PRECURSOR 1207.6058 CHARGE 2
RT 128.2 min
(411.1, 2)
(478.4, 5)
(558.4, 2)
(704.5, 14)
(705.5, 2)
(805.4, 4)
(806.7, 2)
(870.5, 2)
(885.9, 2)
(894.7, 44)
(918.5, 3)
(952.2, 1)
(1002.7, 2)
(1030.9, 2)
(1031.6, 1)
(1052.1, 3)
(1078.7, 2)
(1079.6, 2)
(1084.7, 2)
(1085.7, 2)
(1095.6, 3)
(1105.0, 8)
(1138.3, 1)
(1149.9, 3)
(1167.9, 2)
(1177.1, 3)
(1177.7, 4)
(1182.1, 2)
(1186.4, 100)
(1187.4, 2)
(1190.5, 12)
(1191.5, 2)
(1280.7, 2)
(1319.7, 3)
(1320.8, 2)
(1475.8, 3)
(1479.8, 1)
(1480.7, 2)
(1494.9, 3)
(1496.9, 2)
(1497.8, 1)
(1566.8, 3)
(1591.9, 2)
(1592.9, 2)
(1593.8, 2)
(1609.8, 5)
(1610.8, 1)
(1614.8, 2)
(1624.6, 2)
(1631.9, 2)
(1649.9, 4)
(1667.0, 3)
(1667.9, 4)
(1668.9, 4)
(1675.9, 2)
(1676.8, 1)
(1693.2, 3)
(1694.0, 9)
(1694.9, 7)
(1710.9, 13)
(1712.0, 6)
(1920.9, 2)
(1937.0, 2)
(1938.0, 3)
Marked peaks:
m/z 478.4: y4
m/z 704.5: y6 +PE
m/z 805.4: y7 +T
m/z 918.5: y8 +L
m/z 1319.7: y12
m/z 1475.8: y14 +GV
m/z 1631.9: y15 +R
m/z 894.7: y17^2 +GV
m/z 1002.7: y19^2 +TD
m/z 1095.6: b10
m/z 1609.8: b15
m/z 1710.9: b16 +T
m/z 1937.0: b18 +PE
m/z 1694.0: b16-NH3
m/z 705.5: y6+i
m/z 1320.8: y12+i
m/z 1610.8: b15+i
m/z 1694.9: b16-NH3+i
m/z 1712.0: b16+i
m/z 1938.0: b18+i
Matches: {"[Carbamyl]-YFGTDGVRGVANSELTPELAFK": 0.85, "another sequence or form": 0.15}
Formula: C108H164N28O35
Calculated monoisotopic mass: 2413.1914 Da
Precursor mass error: +2.3 ppm
Cleavages seen: 9 of 21
Order not shown by the fragments: Y1-G3, T4-D5, G6-V7, G9-V10, A11-E14, P17-E18, L19-K22

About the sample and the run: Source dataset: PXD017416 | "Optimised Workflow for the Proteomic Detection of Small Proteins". Sampled organism(s): Bacillus subtilis subsp. subtilis str. 168. Experimental condition: strain: 168 trp+; material: cells; extract: Lys-C digest; method: LTQ Orbitrap Elite, CID. Method used for fragmentation: CID. Expect fragment mass errors of up to 0.5 m/z.